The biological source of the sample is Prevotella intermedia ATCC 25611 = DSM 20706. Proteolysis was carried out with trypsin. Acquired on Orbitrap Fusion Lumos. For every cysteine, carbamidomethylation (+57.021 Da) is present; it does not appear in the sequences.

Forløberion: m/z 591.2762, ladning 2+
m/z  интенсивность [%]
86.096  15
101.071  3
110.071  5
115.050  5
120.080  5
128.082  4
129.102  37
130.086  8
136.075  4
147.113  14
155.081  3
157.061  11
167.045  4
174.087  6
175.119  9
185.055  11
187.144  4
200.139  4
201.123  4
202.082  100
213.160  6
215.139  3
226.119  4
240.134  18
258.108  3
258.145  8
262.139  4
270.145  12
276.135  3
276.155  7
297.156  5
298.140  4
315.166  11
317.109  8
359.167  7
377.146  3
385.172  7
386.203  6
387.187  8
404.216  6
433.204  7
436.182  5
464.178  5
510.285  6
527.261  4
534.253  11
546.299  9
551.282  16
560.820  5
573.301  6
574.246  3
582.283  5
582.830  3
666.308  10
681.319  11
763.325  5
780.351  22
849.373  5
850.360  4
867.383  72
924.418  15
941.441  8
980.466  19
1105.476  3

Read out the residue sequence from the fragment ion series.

At charge 2+, a precursor m/z of 591.2762 gives a neutral mass of 1180.538 Da.

y ladder from the C-terminus, baseline water + proton = 19.018:
y1 147.113: +128.095 = K
y2 276.155: +129.042 = E
y3 404.216: +128.061 = Q
y4 551.282: +147.066 = F
y5 666.308: +115.026 = D
y6 780.351: +114.043 = N
y7 867.383: +87.032 = S
y8 980.466: +113.083 = L/I
Delta mass, final y ion to intact peptide (MH+): 201.08 = a gap, perhaps N + S

b series | from N-terminus | start H+ (1.007):
b2 202.082: +201.075 = a gap, perhaps N + S
b3 315.166: +113.084 = L/I

These singly charged ions give only part of the sequence: <gap 201.075>LSNDFQEK. Read L as L or I.

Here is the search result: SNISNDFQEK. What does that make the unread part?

The gap of 201.075 is SN, calculated 201.075.
Peptide mass: 1180.536 Da (calculated).

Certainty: secure, 99%
Interpreted peaks: 86.096 is immonium L/I; 101.071 is immonium Q; 120.080 is immonium F; 129.102 is y1-H2O; 130.086 is y1-NH3; 147.113 is y1; 174.087 is a2; 185.055 is b2-NH3; 201.123 is int(IS); 202.082 is b2; 258.108 is int(QE); 258.145 is y2-H2O; 276.135 is int(FQ); 276.155 is y2; 297.156 is b3-H2O; 298.140 is b3-NH3; 315.166 is b3; 317.109 is int(SND); 377.146 is int(NDF); 385.172 is b4-NH3; 386.203 is y3-H2O; 387.187 is y3-NH3; 404.216 is y3; 464.178 is int(SNDF); 534.253 is y4-NH3; 551.282 is y4; 666.308 is y5; 763.325 is y6-NH3; 780.351 is y6; 849.373 is y7-H2O; 850.360 is y7-NH3; 867.383 is y7; 980.466 is y8